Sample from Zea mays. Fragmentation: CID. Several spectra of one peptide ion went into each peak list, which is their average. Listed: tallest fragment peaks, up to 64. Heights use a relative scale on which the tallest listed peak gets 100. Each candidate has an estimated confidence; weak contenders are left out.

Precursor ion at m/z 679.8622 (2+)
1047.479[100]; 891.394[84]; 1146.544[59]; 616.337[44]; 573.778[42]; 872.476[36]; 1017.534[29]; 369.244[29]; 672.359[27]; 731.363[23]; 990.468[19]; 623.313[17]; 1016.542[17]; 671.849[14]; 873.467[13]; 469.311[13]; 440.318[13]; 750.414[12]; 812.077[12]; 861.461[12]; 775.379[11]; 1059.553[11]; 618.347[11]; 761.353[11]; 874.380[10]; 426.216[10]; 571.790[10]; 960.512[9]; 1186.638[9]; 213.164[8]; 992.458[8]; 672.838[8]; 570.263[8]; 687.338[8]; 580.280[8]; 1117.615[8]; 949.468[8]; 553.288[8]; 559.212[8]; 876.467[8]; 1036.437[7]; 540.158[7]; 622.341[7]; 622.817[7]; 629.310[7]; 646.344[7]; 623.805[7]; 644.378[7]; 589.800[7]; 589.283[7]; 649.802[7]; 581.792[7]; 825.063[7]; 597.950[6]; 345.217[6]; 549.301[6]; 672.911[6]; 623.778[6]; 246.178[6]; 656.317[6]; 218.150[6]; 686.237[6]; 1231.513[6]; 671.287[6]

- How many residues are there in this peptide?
  It has 13 residues.

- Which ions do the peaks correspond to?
  - 218.150: y2
- 369.244: b4
- 573.778: y11^2
- 616.337: y6
- 623.313: y12^2
- 623.805: y12^2 13C
- 731.363: y7
- 874.380: y8-NH3
- 891.394: y8
- 990.468: y9
- 1047.479: y10
- 1146.544: y11

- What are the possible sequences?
  IVVGVC[+57.0215]DGPMLAK
P(correct): 0.99